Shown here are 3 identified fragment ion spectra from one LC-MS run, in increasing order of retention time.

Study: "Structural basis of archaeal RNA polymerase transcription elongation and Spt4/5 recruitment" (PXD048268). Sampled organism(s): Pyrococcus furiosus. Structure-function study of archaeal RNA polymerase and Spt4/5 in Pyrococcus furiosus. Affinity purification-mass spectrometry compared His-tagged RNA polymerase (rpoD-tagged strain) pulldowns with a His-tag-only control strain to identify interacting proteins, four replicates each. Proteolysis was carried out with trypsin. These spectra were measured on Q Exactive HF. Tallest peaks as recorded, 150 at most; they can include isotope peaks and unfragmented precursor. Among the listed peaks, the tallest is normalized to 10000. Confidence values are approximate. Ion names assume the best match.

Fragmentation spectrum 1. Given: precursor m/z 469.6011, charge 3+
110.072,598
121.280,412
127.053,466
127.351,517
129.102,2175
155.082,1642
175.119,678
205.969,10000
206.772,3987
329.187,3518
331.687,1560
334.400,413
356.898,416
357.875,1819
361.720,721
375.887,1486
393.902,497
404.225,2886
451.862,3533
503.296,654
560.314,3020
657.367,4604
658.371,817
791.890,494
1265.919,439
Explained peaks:
110.07 → immonium H
129.10 → b2++
155.08 → PG internal
175.12 → y1+
329.19 → y7++
331.69 → b6-NH3++
404.23 → y4+
503.30 → y5+
560.31 → y6+
657.37 → y7+
658.37 → y7+ isotope
Likeliest peptide: KKVEHGAPGVGATR
Match confidence: 90%
Modified residues: none; Bonds covered: 6 of 13; Protein's organism: Pyrococcus furiosus

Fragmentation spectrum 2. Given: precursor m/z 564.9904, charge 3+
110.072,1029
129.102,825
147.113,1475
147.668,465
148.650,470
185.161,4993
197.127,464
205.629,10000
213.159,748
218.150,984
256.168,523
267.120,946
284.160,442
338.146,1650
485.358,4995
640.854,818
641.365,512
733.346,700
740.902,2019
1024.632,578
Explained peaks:
110.07 → immonium H
129.10 → y1-H2O+
147.11 → y1+
213.16 → b2+
218.15 → y2+
338.15 → AEH internal
740.90 → y13++
Likeliest peptide: VLAEHLEEKAIEIAK
Match confidence: 90%
Modified residues: none; Bonds covered: 3 of 14; Protein's organism: Pyrococcus furiosus

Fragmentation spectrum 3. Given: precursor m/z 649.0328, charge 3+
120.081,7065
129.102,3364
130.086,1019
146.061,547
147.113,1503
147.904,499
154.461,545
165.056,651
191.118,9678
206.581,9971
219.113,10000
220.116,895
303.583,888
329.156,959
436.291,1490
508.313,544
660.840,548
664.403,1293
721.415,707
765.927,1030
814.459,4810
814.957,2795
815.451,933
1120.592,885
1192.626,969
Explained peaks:
120.08 → immonium F
129.10 → y1-H2O+
130.09 → y1-NH3+
147.11 → y1+
191.12 → a2+
219.11 → b2+
220.12 → b2+ isotope
436.29 → PPIK internal
508.31 → y4+
664.40 → y6+
765.93 → y14++
814.46 → y15++
814.96 → y15++ isotope
1192.63 → y11+
Likeliest peptide: AFVPPIKGVENEGVFTLK
Match confidence: 90%
Modified residues: none; Bonds covered: 7 of 17; Protein's organism: Pyrococcus furiosus